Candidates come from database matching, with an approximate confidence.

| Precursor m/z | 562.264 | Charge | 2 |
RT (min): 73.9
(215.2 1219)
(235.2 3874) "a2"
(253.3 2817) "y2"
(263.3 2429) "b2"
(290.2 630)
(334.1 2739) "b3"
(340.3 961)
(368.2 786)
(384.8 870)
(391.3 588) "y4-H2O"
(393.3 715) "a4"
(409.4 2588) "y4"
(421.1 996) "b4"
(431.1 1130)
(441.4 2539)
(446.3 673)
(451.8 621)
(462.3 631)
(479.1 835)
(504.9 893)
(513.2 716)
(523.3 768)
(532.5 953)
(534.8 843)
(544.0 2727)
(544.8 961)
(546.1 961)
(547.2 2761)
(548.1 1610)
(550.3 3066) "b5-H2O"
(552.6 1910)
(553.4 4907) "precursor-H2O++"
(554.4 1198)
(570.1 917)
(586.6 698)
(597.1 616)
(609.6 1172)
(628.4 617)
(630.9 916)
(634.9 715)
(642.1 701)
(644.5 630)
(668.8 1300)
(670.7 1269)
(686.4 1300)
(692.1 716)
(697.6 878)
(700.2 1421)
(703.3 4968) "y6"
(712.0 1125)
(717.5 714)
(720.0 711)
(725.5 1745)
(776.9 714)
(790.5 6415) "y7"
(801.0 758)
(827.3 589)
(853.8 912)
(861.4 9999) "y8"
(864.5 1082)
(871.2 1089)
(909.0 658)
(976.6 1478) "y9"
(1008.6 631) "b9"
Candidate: FDASFFGVHP
Conf.: near certain
PTMs: none
Formula: C55H70N12O14
Theoretical neutral mass: 1122.5134 Da
Matched intensity: 49%
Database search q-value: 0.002
Cleavage: one end was not made by the enzyme

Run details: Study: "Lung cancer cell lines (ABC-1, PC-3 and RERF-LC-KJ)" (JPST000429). Organism(s): Homo sapiens. The sample: strain: PC-3; material: cells; health: lung adenocarcinoma. The protease here was trypsin. Instrument = LTQ Orbitrap; fragmentation = CID. Fragment m/z values are accurate only to about 0.5.